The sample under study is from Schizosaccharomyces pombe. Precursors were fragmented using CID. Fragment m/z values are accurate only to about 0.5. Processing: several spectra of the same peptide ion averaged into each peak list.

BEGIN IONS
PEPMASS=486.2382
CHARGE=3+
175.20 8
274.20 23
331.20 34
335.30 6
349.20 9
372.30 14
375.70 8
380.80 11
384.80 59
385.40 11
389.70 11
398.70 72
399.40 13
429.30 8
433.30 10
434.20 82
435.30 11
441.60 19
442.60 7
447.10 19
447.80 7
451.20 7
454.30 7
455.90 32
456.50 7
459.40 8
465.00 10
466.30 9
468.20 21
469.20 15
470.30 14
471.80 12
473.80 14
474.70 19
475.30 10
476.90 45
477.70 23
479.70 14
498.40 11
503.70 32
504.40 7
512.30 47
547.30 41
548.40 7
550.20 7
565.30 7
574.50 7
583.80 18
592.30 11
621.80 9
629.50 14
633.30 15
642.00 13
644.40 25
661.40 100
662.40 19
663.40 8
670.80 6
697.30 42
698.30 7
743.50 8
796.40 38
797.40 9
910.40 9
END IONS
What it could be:
- YRDDFVNLC(+57.02)VR - near certain, 99%
Modifications: carbamidomethylation on C9 | Monoisotopic mass: 1455.6929 Da | Share of listed intensity explained: 48%
Ions assigned: 175.20 y1, 274.20 y2, 331.20 y5^2, 349.20 b5^2, 380.80 y6^2, 389.70 b6-H2O^2, 398.70 b6^2, 434.20 y3, 454.30 y7^2, 455.90 b7^2, 547.30 y4, 548.40 y4 iso1, 550.20 b4, 592.30 b9^2, 642.00 b10^2, 661.40 y5, 662.40 y5 iso1, 697.30 b5, 698.30 b5 iso1, 796.40 b6, 797.40 b6 iso1, 910.40 b7